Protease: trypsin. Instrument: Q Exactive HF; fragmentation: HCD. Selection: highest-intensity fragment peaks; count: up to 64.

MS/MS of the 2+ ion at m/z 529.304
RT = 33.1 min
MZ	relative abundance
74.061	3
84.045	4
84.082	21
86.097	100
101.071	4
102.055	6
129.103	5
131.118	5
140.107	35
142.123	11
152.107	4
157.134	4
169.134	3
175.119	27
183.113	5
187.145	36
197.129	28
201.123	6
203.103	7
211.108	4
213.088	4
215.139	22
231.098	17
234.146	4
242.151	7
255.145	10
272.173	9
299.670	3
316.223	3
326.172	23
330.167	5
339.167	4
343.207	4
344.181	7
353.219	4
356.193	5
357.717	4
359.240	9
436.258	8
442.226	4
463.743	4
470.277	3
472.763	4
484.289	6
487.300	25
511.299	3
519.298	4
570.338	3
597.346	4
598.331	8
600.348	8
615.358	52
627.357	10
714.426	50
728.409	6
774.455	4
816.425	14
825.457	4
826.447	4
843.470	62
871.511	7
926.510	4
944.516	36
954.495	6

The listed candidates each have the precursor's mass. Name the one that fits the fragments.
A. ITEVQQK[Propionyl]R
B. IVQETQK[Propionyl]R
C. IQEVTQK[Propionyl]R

Choice A, ITEVQQK[Propionyl]R.

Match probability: 0.90
Interpreted peaks: immonium T at 74.061 | immonium E-18 at 84.045 | immonium L/I at 86.097 | immonium Q at 101.071 | immonium E at 102.055 | y1 at 175.119 | a2 at 187.145 | b2-18 at 197.129 | int. TE-28 at 203.103 | int. TE-18 at 213.088 | b2 at 215.139 | int. TE at 231.098 | y4-17^2+ at 299.670 | b3-18 at 326.172 | int. TEV at 330.167 | b3 at 344.181 | int. VQQ at 356.193 | y5^2+ at 357.717 | y2 at 359.240 | y3-17 at 470.277 | y7^2+ at 472.763 | y3 at 487.300 | y4-18 at 597.346 | y4-17 at 598.331 | y4 at 615.358 | y5 at 714.426 | y6-18 at 825.457 | y6-17 at 826.447 | y6 at 843.470 | y7-18 at 926.510 | y7 at 944.516